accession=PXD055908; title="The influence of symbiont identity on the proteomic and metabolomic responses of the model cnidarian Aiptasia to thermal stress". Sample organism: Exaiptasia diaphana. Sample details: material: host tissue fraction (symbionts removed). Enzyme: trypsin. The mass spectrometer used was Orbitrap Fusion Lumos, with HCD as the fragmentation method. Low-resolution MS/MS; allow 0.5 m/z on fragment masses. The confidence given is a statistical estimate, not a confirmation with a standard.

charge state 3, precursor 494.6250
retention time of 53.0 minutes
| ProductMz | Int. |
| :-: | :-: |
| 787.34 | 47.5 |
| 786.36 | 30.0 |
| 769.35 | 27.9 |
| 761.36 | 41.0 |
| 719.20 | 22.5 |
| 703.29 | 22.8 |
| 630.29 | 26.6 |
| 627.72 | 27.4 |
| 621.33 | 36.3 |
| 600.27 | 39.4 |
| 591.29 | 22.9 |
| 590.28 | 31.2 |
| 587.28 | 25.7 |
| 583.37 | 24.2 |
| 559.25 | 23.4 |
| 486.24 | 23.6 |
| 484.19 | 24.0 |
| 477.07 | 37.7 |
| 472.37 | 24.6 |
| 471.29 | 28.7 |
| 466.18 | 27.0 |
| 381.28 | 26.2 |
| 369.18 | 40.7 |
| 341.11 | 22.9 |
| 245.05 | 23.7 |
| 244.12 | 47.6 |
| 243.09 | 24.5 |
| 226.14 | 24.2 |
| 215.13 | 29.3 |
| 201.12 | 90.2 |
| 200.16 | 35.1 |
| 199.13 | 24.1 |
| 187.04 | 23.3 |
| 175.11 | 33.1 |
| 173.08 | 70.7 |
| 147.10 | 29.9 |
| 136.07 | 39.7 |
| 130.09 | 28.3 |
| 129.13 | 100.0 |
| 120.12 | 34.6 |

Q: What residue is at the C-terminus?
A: It is lysine (K).

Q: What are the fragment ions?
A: 147.10 y1 +K, 244.12 y2 +P, 471.29 y5 +VGA, 600.27 y6 +E, 226.14 b2 +KP, 769.35 b7, 129.13 y1-H2O, 583.37 y6-NH3

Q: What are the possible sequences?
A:
1. KPLSIETIEVGAPK: very high

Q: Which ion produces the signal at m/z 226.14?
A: m/z 226.14 corresponds to b2, i.e. the first 2 residues (KP), charge 1+.

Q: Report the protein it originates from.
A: S-(hydroxymethyl)glutathione dehydrogenase (A0A913XAR3), residues 21 to 34.

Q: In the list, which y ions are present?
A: y1, y2, y5 and y6.